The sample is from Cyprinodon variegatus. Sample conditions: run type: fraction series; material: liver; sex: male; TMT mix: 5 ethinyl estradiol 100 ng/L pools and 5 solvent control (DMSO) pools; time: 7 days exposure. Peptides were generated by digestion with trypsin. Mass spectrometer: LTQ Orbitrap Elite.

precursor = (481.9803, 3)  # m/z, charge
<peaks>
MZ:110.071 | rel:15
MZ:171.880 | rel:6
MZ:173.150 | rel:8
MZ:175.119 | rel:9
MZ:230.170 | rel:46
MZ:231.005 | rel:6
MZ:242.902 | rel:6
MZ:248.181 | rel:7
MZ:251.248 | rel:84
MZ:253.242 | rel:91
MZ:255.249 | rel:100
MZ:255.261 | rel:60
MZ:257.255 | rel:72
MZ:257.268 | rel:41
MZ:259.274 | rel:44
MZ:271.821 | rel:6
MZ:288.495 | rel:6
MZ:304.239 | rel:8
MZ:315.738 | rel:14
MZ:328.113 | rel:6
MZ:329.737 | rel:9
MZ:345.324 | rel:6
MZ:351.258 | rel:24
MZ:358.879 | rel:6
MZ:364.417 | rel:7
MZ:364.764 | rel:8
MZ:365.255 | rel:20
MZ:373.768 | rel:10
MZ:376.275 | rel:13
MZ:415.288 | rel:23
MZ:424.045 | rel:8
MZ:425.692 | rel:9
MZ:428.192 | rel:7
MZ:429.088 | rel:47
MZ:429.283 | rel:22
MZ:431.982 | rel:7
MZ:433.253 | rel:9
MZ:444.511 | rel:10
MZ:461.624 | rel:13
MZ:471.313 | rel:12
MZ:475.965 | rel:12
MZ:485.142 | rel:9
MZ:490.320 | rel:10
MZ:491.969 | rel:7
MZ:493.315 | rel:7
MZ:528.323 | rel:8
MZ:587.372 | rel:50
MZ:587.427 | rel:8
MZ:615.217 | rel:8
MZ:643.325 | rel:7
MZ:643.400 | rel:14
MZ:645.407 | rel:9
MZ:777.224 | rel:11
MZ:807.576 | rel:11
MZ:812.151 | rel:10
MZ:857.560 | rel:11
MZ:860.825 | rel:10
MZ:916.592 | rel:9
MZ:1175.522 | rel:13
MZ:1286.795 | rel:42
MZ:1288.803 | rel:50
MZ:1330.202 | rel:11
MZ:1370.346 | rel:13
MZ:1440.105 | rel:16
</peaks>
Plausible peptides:
  (tmt)-K(tmt)AAQPNK(tmt)	90%
Error: +0.9 ppm | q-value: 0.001 | Source protein: Dolichol-phosphate mannosyltransferase subunit 1 (A0A3Q2E0M9) | Organism: Cyprinodon variegatus | Neutral mass: 1442.919 Da | Order not shown by the fragments: none
Assignments:
587.372,y(3)+
230.170,intact tag
429.283,b(4)++
365.255,b(3)++
376.275,y(1)+
857.560,b(4)+
490.320,y(2)+
329.737,b(2)++
587.427,b(1)+